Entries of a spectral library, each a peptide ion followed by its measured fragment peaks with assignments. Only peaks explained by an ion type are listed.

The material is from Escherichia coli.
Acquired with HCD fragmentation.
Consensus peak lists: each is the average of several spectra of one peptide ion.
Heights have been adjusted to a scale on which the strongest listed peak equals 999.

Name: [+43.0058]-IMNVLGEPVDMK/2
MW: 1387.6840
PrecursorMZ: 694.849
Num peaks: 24
104.05 360 imm M
129.10 999 a1
130.09 62 y1-NH3
147.11 196 y1
157.10 590 b1
186.12 201 internal NV-CO
214.12 154 internal NV
246.09 721 internal MN
278.15 271 y2
288.14 361 b2
312.16 402 internal PVD
345.16 216 internal MNV
393.18 273 y3
402.18 711 b3
473.25 123 a4
501.25 394 b4
571.29 64 y5-H2O
589.30 945 y5
718.34 100 y6
775.36 891 y7
888.45 938 y8
987.52 107 y9
1101.56 148 y10
1232.59 50 y11
How sure: 99%

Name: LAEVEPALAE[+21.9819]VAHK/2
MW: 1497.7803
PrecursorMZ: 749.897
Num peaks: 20
102.05 188 imm E
110.07 999 imm H
129.10 510 y1-H2O
130.09 197 y1-NH3
147.11 298 y1
157.13 374 a2
171.11 198 internal VA
173.09 213 internal AE-CO
185.13 906 b2
201.09 182 internal AE
266.16 126 y2-H2O
284.17 205 y2
300.16 142 internal AEV
314.17 522 b3
957.51 672 y9
1045.51 230 b10
1086.56 257 y10
1185.62 155 y11
1187.63 485 a12
1215.61 204 b12
How sure: 99%

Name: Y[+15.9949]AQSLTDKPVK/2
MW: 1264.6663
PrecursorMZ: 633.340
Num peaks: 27
101.07 740 imm Q
129.10 999 y1-H2O
130.09 340 y1-NH3
136.08 384 imm Y
147.11 700 y1
152.07 809 a1
169.13 209 internal PV-CO
173.13 195 internal SL-CO
197.13 226 internal PV
198.09 186 internal QS-H2O
200.10 239 internal AQ
201.12 265 internal SL
216.10 177 internal QS
223.11 663 a2
233.09 170 b2-H2O
244.13 400 internal DK
246.18 171 y2
251.10 255 b2
343.23 876 y3
345.18 199 internal TDK
379.16 215 b3
448.18 177 b4-H2O
471.33 460 y4
586.36 172 y5
687.40 408 y6
800.49 217 y7
887.52 500 y8
How sure: 99%

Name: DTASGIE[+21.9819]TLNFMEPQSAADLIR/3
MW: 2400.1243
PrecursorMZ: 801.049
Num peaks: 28
101.07 181 imm Q
102.06 164 imm E
104.05 146 imm M
120.08 999 imm F
175.12 778 y1
187.14 155 internal TL-CO
189.09 289 a2
197.13 164 internal TL-H2O
198.12 150 internal PQ-CO
199.07 538 b2-H2O
199.18 317 internal LI-CO
215.14 167 internal TL
217.08 360 b2
226.12 620 internal PQ
227.18 207 internal LI
270.11 327 b3-H2O
401.29 573 y3
587.35 148 y5
658.39 192 y6
745.42 390 y7
873.49 159 y8
928.95 144 y16++
929.45 182 y16++ iso1
970.54 803 y9
1014.01 180 y18++
1024.46 157 b10
1057.51 230 y19++
1143.53 150 y21++
How sure: 99%